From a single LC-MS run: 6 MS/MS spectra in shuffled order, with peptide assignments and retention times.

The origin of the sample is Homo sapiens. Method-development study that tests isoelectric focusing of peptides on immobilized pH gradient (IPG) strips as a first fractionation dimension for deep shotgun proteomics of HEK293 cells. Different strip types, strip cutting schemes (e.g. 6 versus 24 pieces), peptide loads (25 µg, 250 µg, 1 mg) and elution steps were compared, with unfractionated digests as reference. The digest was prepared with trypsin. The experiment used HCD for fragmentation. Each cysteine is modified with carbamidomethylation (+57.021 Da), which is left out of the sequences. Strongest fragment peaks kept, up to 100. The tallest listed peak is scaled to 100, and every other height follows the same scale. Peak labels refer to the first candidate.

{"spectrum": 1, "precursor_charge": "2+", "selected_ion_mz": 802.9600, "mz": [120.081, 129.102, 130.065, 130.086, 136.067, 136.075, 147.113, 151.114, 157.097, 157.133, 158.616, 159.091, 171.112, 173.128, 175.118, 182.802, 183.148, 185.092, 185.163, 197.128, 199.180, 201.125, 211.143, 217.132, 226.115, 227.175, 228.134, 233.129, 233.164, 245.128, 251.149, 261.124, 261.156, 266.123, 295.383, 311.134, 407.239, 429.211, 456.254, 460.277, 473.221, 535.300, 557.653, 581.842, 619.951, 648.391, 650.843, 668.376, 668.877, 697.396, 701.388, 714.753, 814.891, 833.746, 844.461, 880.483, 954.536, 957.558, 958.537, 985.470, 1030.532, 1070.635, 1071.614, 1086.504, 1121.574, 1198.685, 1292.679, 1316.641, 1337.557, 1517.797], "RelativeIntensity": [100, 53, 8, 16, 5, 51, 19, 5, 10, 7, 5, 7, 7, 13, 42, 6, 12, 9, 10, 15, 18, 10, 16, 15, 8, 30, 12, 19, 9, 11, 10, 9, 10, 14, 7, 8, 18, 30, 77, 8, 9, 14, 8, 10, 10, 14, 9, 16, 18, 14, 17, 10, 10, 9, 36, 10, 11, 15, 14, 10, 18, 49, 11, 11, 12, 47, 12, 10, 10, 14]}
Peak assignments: 175.118 (y1 +R), 456.254 (y4 +PPS), 697.396 (y6 +QI), 844.461 (y7 +F), 957.558 (y8 +I), 1070.635 (y9 +L), 1198.685 (y10 +Q), 668.376 (y11²⁺ +H), 157.097 (b1 +[Carbamyl]-L), 407.239 (b3 +LH), 535.300 (b4 +Q), 648.391 (b5 +L), 245.128 (y2-NH3), 129.102 (a1), 183.148 (internal-IP-CO), 185.092 (internal-PS), 199.180 (internal-LI-CO), 211.143 (internal-IP), 227.175 (internal-LI), 233.164 (internal-IF-CO), 251.149 (internal-LH), 261.156 (internal-IF), 266.123 (internal-HQ), 120.081 (F immonium), 668.877 (y11²⁺ iso1)
Suggested sequence: [Carbamyl]-LLHQLIFQIPPSR [good]
Elution time: 141.9 minutes

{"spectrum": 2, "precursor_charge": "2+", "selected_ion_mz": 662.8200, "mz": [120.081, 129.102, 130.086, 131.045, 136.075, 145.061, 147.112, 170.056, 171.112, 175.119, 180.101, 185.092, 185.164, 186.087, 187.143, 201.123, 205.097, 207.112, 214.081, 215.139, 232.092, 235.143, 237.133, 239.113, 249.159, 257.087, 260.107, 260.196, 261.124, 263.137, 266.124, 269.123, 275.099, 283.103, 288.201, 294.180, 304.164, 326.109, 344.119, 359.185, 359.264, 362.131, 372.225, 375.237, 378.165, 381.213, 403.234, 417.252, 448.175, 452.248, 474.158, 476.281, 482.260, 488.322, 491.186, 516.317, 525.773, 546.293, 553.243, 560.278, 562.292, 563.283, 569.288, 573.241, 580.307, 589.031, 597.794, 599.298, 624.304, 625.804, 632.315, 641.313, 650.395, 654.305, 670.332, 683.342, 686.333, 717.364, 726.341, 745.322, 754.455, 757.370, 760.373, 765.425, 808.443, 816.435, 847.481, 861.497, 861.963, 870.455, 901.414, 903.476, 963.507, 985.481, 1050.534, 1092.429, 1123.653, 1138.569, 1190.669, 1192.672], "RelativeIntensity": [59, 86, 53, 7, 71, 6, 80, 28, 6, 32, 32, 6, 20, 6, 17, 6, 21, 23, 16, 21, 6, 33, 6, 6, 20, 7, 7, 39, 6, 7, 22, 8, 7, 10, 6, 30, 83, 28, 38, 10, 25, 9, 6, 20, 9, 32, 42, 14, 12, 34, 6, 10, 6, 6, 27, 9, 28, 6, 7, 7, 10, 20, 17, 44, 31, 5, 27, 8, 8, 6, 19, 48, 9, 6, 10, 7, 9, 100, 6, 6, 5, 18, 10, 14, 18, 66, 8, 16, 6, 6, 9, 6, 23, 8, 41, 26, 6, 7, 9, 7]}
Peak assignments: 147.112 (y1 +K), 294.180 (y2 +F), 381.213 (y3 +S), 452.248 (y4 +A), 580.307 (y5 +Q), 717.364 (y6 +H), 359.185 (y6²⁺), 816.435 (y7 +V), 963.507 (y8 +F), 482.260 (y8²⁺), 1050.534 (y9 +S), 525.773 (y9²⁺), 569.288 (y10²⁺ +S), 597.794 (y11²⁺ +G), 131.045 (b1 +[Carbamyl]-S), 275.099 (b3 +GS), 362.131 (b4 +S), 745.322 (b7 +FVH), 129.102 (y1-H2O), 130.086 (y1-NH3), 562.292 (y5-H2O), 563.283 (y5-NH3), 560.278 (y10-H2O²⁺), 170.056 (b2-H2O), 257.087 (b3-H2O), 344.119 (b4-H2O), 491.186 (b5-H2O), 654.305 (p-NH3²⁺), 145.061 (internal-GS), 214.081 (internal-GSS-H2O), 232.092 (internal-GSS), 237.133 (internal-VH), 266.124 (internal-HQ), 120.081 (F immonium)
Suggested sequence: [Carbamyl]-SGSSFVHQASFK [good]
Elution time: 21.9 minutes

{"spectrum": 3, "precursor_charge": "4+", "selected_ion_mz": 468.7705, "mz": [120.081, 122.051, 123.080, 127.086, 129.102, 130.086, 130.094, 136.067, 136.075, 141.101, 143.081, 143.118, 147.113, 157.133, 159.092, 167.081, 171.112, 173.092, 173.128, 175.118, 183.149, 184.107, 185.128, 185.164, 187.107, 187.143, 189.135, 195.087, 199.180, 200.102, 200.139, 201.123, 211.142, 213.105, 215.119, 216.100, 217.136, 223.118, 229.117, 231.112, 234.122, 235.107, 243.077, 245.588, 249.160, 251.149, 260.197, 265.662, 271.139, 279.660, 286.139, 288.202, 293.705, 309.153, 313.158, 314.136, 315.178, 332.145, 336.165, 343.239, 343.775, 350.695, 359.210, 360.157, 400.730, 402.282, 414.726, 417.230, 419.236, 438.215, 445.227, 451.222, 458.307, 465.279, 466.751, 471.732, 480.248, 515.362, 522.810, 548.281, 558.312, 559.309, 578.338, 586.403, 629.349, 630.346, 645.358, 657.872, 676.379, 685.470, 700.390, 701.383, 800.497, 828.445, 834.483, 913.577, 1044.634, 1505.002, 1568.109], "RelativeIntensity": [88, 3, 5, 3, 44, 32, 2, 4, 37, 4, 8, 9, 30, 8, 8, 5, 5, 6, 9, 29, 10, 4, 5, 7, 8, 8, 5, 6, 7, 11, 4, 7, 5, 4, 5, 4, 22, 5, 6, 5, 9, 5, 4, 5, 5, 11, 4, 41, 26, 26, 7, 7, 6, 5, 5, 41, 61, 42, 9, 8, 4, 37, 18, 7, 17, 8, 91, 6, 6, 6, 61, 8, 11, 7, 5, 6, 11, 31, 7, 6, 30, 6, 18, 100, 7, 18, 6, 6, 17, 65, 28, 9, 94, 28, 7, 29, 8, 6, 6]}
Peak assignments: 147.113 (y1 +K), 402.282 (y3 +RV), 515.362 (y4 +I), 586.403 (y5 +A), 293.705 (y5²⁺), 685.470 (y6 +V), 343.239 (y6²⁺), 800.497 (y7 +D), 913.577 (y8 +L), 1044.634 (y9 +M), 522.810 (y9²⁺), 657.872 (y12²⁺ +AAQ), 195.087 (b2 +HG), 332.145 (b3 +H), 445.227 (b4 +L), 223.118 (b4²⁺), 558.312 (b5 +I), 279.660 (b5²⁺), 629.349 (b6 +A), 315.178 (b6²⁺), 700.390 (b7 +A), 350.695 (b7²⁺), 828.445 (b8 +Q), 414.726 (b8²⁺), 480.248 (b9²⁺ +M), 129.102 (y1-H2O), 130.086 (y1-NH3), 578.338 (y10-NH3²⁺), 314.136 (b3-H2O), 471.732 (b9-NH3²⁺), 143.081 (internal-AA), 143.118 (internal-VA-CO), 157.133 (internal-IA-CO), 171.112 (internal-VA), 185.128 (internal-IA), 200.102 (internal-AQ), 201.123 (internal-LD-CO), 229.117 (internal-LD), 251.149 (internal-HL), 271.139 (internal-AAQ), 286.139 (internal-DVA), 360.157 (internal-MLD)
Suggested sequence: HGHLIAAQMLDVAIRVK [firm]
Elution time: 61.5 minutes

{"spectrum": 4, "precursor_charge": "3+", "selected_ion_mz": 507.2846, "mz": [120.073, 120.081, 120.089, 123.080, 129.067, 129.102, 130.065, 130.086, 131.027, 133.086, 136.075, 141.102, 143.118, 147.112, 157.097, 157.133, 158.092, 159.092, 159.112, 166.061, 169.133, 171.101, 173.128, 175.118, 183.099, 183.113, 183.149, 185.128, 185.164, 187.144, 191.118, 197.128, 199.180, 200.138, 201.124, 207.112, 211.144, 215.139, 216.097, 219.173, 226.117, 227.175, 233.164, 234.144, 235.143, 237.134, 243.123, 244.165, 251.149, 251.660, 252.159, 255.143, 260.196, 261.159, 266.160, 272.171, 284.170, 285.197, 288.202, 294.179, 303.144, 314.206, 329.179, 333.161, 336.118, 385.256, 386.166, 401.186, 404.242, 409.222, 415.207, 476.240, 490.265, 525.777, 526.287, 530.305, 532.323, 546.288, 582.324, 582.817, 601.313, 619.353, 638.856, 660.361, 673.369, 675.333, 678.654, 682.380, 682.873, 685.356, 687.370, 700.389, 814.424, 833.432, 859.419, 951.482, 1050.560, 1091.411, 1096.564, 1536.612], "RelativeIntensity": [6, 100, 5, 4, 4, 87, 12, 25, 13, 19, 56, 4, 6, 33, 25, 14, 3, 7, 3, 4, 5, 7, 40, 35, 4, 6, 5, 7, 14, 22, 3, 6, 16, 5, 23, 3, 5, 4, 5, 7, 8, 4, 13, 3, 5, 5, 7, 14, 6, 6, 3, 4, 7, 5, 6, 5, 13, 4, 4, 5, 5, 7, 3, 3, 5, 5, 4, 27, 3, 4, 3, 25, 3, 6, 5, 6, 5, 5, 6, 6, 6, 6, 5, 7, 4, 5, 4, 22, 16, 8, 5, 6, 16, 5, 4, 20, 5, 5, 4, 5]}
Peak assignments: 147.112 (y1 +K), 284.170 (y2 +H), 415.207 (y3 +M), 601.313 (y5 +SV), 700.389 (y6 +V), 814.424 (y7 +N), 951.482 (y8 +H), 476.240 (y8²⁺), 1050.560 (y9 +V), 525.777 (y9²⁺), 582.324 (y10²⁺ +L), 638.856 (y11²⁺ +L), 682.380 (y12²⁺ +S), 157.097 (b1 +[Carbamyl]-L), 687.370 (b12²⁺), 130.086 (y1-NH3), 266.160 (y2-H2O), 673.369 (y12-H2O²⁺), 226.117 (b2-H2O), 129.102 (a1), 314.206 (internal-SLL)
Suggested sequence: [Carbamyl]-LSLLVHNVSVMHK [firm]
Elution time: 91.2 minutes

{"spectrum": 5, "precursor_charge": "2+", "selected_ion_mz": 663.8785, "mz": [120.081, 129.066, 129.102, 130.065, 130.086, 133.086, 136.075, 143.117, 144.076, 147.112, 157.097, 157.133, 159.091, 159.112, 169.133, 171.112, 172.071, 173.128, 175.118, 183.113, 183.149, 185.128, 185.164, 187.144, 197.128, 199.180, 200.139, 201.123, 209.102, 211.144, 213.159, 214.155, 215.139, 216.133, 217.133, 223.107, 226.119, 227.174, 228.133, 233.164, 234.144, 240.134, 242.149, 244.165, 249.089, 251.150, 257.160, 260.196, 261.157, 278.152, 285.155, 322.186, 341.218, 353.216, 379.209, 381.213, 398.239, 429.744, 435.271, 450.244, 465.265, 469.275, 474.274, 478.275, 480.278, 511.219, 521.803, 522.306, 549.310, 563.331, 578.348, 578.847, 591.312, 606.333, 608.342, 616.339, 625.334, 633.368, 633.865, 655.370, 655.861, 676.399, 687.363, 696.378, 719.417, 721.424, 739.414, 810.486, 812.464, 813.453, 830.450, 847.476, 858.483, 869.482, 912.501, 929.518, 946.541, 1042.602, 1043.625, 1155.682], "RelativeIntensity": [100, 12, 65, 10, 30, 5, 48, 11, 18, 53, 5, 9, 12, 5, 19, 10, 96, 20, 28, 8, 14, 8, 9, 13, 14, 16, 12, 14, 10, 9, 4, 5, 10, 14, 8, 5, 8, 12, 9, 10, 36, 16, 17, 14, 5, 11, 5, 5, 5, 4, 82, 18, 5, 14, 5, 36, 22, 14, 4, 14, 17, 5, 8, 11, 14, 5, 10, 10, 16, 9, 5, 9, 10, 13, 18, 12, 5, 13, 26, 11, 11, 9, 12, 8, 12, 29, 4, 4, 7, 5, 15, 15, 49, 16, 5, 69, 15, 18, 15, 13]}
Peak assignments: 147.112 (y1 +K), 234.144 (y2 +S), 381.213 (y3 +F), 480.278 (y4 +V), 608.342 (y5 +Q), 721.424 (y6 +L), 858.483 (y7 +H), 429.744 (y7²⁺), 929.518 (y8 +A), 465.265 (y8²⁺), 1042.602 (y9 +I), 521.803 (y9²⁺), 1155.682 (y10 +L), 578.348 (y10²⁺), 172.071 (b1 +[Carbamyl]-Q), 285.155 (b2 +L), 398.239 (b3 +I), 469.275 (b4 +A), 606.333 (b5 +H), 719.417 (b6 +L), 847.476 (b7 +Q), 946.541 (b8 +V), 129.102 (y1-H2O), 130.086 (y1-NH3), 216.133 (y2-H2O), 591.312 (y5-NH3), 912.501 (y8-NH3), 830.450 (b7-NH3), 144.076 (a1), 257.160 (a2), 655.370 (p-NH3²⁺), 157.133 (internal-IA-CO), 185.128 (internal-IA), 199.180 (internal-LI-CO), 200.139 (internal-QV-CO), 209.102 (internal-AH), 214.155 (internal-LQ-CO), 227.174 (internal-LI), 228.133 (internal-QV), 242.149 (internal-LQ), 251.150 (internal-HL), 322.186 (internal-IAH), 341.218 (internal-LQV), 379.209 (internal-HLQ), 435.271 (internal-LIAH), 450.244 (internal-AHLQ), 478.275 (internal-HLQV), 120.081 (F immonium), 522.306 (y9²⁺ iso1)
Suggested sequence: [Carbamyl]-QLIAHLQVFSK [firm]
Elution time: 95.5 minutes

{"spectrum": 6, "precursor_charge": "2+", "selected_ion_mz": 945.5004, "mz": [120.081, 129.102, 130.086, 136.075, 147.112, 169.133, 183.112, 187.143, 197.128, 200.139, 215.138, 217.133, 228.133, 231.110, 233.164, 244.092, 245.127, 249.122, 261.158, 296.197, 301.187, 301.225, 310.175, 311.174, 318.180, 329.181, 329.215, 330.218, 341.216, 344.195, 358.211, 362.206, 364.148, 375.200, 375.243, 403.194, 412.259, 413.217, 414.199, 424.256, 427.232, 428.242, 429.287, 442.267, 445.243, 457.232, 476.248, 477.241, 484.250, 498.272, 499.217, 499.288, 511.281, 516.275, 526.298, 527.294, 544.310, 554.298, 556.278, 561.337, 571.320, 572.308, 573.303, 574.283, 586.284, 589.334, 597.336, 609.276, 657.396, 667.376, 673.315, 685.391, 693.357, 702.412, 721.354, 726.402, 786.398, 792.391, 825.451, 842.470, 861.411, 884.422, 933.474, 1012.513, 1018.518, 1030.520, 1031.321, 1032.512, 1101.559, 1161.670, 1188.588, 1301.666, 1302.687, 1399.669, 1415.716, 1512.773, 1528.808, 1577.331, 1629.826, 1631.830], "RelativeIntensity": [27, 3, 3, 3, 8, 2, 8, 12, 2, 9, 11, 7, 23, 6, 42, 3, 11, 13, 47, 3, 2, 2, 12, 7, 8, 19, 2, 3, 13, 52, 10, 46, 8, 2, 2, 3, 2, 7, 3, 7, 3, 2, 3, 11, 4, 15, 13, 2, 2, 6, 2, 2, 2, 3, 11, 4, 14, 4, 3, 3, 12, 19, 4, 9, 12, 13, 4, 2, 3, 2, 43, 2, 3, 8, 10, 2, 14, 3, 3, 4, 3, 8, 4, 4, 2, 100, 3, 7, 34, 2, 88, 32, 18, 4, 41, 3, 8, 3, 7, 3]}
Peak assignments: 147.112 (y1 +K), 310.175 (y2 +Y), 586.284 (y4 +Q[Deamidated]F), 673.315 (y5 +S), 786.398 (y6 +I), 933.474 (y7 +F), 1030.520 (y8 +P), 1101.559 (y9 +A), 1188.588 (y10 +S), 1301.666 (y11 +L), 1415.716 (y12 +N), 1528.808 (y13 +L), 261.158 (b2 +IF), 362.206 (b3 +T), 589.334 (b5 +LN), 702.412 (b6 +L), 129.102 (y1-H2O), 130.086 (y1-NH3), 1012.513 (y8-H2O), 344.195 (b3-H2O), 571.320 (b5-H2O), 572.308 (b5-NH3), 685.391 (b6-NH3), 842.470 (b8-H2O), 233.164 (a2), 561.337 (a5), 187.143 (internal-TL-CO), 197.128 (internal-TL-H2O), 200.139 (internal-LN-CO), 215.138 (internal-TL), 217.133 (internal-PF-CO), 228.133 (internal-LN), 231.110 (internal-FT-H2O), 245.127 (internal-PF), 249.122 (internal-FT), 329.181 (internal-TLN), 341.216 (internal-LNL), 358.211 (internal-PFI), 364.148 (internal-SQ[Deamidated]F), 403.194 (internal-SAPF), 442.267 (internal-TLNL), 445.243 (internal-PFIS), 476.248 (internal-FTLN), 574.283 (internal-PFISQ[Deamidated]), 721.354 (internal-PFISQ[Deamidated]F), 120.081 (F immonium), 136.075 (Y immonium)
Suggested sequence: IFTLNLSAPFISQ[Deamidated]FYK [firm]
Elution time: 162.3 minutes